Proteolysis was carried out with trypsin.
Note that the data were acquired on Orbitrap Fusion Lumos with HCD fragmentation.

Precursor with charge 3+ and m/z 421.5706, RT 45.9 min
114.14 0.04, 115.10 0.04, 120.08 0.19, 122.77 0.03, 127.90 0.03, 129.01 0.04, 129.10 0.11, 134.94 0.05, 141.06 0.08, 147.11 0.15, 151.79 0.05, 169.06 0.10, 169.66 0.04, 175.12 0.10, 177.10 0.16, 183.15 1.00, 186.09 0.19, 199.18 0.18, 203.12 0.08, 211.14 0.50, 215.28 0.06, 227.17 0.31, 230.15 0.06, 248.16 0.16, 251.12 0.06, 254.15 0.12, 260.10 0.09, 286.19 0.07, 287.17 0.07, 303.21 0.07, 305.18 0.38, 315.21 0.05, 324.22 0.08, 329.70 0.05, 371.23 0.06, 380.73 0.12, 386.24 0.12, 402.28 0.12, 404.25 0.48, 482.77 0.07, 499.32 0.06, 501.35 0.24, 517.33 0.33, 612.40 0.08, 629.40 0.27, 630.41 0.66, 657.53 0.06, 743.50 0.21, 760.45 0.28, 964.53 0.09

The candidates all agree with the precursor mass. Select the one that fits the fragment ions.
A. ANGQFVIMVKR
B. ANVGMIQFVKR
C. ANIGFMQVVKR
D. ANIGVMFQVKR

The answer is C, ANIGFMQVVKR.

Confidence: firm, 99%
Peak labels: y6 at 760.45, y5 at 629.40, y4 at 501.35, immonium F at 120.08, b2 at 186.09, y6^2+ at 380.73, y3 at 402.28, b2-NH3 at 169.06, y1 at 175.12, y8 at 964.53, y2 at 303.21, y2-NH3 at 286.19, y8^2+ at 482.77, y5^2+ at 315.21